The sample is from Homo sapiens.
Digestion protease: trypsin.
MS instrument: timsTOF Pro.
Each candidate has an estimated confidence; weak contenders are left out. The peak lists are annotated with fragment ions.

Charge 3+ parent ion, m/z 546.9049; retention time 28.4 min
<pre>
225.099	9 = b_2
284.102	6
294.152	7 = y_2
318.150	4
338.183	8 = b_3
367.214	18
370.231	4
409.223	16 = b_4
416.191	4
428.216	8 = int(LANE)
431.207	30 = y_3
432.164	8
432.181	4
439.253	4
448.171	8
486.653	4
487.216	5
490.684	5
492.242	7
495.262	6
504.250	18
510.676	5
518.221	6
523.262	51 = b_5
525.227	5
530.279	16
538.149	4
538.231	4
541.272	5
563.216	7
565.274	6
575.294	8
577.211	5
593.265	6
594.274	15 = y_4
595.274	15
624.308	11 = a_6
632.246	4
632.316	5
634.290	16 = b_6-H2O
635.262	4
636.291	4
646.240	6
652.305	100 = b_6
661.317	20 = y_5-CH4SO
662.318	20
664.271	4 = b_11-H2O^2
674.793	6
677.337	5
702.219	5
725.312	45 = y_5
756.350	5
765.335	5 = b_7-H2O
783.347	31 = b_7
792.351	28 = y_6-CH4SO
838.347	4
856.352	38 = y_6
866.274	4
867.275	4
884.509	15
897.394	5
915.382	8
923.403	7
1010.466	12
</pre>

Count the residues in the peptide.
13 residues in total.

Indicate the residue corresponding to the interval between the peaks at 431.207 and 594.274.
The two peaks differ by 163.067; this matches tyrosine (Y), residue mass 163.063.

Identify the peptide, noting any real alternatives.
SHLANEMMMYHM[Oxidation]K
Posterior probability: 0.99

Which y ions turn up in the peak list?
y2, y3, y4, y5 and y6.

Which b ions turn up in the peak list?
b2, b3, b4, b5, b6 and b7.

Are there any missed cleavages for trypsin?
No missed cleavages.

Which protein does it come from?
cGMP-dependent 3',5'-cyclic phosphodiesterase (PDE2A, O00408), residues 564 to 576.